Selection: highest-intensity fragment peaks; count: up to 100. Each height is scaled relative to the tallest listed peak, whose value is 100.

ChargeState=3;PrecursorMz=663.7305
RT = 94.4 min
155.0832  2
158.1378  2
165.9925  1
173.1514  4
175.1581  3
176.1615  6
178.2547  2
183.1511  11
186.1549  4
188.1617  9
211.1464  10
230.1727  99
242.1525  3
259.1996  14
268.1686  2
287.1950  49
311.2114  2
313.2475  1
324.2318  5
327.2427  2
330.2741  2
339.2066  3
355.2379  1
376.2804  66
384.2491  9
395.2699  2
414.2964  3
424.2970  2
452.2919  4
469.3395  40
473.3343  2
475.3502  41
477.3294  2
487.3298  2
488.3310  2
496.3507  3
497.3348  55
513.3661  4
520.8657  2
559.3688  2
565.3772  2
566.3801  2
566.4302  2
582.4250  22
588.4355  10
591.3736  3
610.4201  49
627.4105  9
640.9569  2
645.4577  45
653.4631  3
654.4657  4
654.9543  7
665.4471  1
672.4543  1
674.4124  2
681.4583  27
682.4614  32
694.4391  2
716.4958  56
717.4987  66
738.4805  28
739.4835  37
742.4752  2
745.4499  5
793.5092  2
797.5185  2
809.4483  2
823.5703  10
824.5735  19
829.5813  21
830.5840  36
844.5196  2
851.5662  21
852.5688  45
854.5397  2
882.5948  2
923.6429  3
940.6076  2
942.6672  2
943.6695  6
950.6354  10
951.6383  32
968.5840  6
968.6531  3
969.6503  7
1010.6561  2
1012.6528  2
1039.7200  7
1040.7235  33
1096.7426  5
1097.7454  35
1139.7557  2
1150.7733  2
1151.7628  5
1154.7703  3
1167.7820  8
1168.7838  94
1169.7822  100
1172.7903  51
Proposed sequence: (+229.16)-AIVNLGGNIVAM(+15.99)NTK(+229.16) 60%
Precursor neutral mass: 1988.170 Da
Annotation: 376.2804 -> y1, 477.3294 -> y2, 591.3736 -> y3, 809.4483 -> y5, 414.2964 -> b2, 513.3661 -> b3, 627.4105 -> b4, 797.5185 -> b6, 854.5397 -> b7, 968.5840 -> b8, 674.4124 -> y4-CH4SO, 745.4499 -> y5-CH4SO, 844.5196 -> y6-CH4SO, 230.1727 -> cleaved tag

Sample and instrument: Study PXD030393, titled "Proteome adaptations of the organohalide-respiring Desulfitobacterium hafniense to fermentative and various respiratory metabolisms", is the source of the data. The biological material was derived from Desulfitobacterium hafniense DCB-2. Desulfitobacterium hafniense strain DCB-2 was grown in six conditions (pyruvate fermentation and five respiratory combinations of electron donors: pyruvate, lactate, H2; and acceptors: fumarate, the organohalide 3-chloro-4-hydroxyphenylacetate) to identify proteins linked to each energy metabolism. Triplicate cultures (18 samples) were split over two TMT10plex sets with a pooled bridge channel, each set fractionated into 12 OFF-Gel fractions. Sample details: strain: DCB-2; material: cells; extract: OFF-Gel peptide fraction; fraction: 12. Digested with trypsin. Run on Orbitrap Fusion Lumos, fragmented with HCD.